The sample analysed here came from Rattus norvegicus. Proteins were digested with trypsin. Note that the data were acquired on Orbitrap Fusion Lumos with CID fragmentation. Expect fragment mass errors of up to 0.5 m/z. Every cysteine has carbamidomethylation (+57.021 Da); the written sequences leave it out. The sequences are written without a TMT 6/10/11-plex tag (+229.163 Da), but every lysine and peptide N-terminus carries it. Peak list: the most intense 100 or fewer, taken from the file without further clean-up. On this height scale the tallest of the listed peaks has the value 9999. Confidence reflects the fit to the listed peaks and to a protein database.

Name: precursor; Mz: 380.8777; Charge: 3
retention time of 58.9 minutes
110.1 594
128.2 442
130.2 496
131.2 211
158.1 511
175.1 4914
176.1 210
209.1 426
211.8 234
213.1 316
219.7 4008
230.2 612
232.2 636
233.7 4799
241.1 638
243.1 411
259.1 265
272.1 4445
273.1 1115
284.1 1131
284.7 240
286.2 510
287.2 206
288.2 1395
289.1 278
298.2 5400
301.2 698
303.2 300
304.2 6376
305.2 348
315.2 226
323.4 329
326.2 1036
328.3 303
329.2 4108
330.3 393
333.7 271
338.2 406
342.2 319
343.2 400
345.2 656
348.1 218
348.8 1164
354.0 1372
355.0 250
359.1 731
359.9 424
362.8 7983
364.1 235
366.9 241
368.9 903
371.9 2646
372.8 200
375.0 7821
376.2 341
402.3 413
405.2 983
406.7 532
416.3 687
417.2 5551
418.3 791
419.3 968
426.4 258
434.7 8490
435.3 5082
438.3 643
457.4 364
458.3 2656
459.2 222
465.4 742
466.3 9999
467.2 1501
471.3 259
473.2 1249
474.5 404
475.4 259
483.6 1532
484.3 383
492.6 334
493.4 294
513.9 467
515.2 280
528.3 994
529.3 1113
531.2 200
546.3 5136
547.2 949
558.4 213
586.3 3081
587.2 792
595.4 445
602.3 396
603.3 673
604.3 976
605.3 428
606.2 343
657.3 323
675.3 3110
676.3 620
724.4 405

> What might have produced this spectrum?
#1 VHEEIER: 99%

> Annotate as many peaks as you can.
175.1: y1
304.2: y2
417.2: y3
546.3: y4
675.3: y5
329.2: b1
466.3: b2
233.7: b2^2+
595.4: b3
298.2: b3^2+
724.4: b4
362.8: b4^2+
419.3: b5^2+
483.6: b6^2+
286.2: y2-18
528.3: y4-18
529.3: y4-17
301.2: a1
438.3: a2
375.0: prec-18^3+
110.1: imm(H)
418.3: y3 isotope
467.2: b2 isotope
547.2: y4 isotope
676.3: y5 isotope